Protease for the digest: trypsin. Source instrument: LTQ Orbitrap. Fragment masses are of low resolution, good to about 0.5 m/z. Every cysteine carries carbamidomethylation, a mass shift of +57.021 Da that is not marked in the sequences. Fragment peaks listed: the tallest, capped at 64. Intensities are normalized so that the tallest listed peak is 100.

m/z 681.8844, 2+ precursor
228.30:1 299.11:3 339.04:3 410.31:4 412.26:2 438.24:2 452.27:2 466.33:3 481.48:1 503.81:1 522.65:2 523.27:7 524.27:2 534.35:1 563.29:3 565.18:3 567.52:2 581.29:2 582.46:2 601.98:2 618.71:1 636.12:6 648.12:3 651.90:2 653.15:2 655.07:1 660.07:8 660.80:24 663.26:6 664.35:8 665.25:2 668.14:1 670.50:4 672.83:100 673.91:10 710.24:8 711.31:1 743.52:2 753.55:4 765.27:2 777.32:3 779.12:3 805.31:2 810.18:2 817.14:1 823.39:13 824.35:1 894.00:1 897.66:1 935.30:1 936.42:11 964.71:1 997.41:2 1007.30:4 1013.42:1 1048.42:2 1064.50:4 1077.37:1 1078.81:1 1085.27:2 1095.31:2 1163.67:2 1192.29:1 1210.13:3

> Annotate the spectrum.
y3 +ADK(+6.02)	339.04
y4 +L	452.27
y5 +E	581.29
y6 +E	710.24
y7 +L	823.39
y8 +I	936.42
y9 +Q	1064.50
b3 +QAV	299.11
y5-H2O	563.29
b5-NH3	523.27
p-H2O^2	672.83
b5-NH3 iso1	524.27
y6 iso1	711.31
y7 iso1	824.35

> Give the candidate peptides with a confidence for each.
QAVQILEELADK(+6.02), 0.99

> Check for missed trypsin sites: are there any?
There are none.